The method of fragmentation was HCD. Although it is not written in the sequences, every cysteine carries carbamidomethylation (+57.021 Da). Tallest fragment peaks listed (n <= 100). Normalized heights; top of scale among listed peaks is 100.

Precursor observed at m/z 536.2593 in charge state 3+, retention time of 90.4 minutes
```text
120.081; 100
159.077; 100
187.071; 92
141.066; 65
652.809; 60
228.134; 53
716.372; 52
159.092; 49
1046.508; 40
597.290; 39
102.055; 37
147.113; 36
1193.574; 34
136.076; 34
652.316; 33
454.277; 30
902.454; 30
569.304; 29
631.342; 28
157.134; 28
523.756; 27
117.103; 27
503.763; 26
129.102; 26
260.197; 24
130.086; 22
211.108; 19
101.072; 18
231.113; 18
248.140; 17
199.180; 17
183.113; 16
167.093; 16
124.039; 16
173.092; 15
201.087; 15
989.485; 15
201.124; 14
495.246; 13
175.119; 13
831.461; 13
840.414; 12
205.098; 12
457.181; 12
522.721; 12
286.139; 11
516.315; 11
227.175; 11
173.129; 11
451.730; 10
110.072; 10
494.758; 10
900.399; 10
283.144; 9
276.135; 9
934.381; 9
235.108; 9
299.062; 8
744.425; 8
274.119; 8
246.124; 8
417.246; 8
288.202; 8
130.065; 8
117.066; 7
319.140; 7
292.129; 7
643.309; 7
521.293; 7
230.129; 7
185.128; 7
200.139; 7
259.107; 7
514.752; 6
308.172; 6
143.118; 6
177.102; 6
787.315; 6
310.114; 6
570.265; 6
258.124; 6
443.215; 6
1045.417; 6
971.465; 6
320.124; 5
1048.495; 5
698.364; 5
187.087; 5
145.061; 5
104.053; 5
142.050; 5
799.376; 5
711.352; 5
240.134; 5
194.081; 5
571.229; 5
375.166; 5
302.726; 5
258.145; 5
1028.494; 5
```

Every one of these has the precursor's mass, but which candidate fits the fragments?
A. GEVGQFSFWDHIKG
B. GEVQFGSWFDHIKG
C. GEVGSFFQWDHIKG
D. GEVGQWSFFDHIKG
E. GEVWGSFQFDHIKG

B.

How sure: confident
Fragment ions: {"101.072": "Imm-Q", "102.055": "Imm-E", "110.072": "Imm-H", "117.066": "int. GS-28", "120.081": "Imm-F", "145.061": "int. GS", "159.077": "a2", "159.092": "Imm-W", "177.102": "int. FG-28", "187.071": "b2", "200.139": "int. VQ-28", "205.098": "int. FG", "228.134": "int. VQ", "246.124": "int. SW-28", "248.140": "int. QF-28", "258.145": "a3", "274.119": "int. SW", "276.135": "int. QF", "286.139": "b3", "292.129": "int. FGS", "443.215": "y7-17^2", "451.730": "y7^2", "454.277": "y4", "495.246": "y8^2", "514.752": "y9-18^2", "523.756": "y9^2", "569.304": "y5", "597.290": "y10^2", "652.316": "y11-18^2", "652.809": "y11-17^2", "698.364": "y6-18", "716.372": "y6", "902.454": "y7", "971.465": "y8-18", "989.485": "y8", "1028.494": "y9-18", "1046.508": "y9", "1193.574": "y10"}